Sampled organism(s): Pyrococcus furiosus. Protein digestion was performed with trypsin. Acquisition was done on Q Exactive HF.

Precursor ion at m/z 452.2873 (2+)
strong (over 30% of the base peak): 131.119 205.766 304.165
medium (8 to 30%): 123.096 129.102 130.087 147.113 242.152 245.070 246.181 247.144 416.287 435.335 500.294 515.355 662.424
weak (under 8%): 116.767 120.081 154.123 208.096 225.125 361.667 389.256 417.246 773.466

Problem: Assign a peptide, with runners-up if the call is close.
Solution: LQFVGIVK
Assignment confidence: near certain

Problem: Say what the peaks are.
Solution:
147.113  y1
246.181  y2
416.287  y4
515.355  y5
662.424  y6
242.152  b2
129.102  y1-H2O
130.087  y1-NH3
225.125  b2-NH3
304.165  int FVG
417.246  int FVGI
120.081  imm. F

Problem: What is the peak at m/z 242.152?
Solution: The peak at m/z 242.152 is b2: the first 2 residues (LQ), charge 1+.

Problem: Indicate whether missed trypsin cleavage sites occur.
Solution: The peptide contains none.

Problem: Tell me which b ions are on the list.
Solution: b2.

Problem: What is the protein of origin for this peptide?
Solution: Small nucleolar rnp gar1-like protein (PF1791, Q8U029), residues 42 to 49 (other genes whose proteins hold it: 1).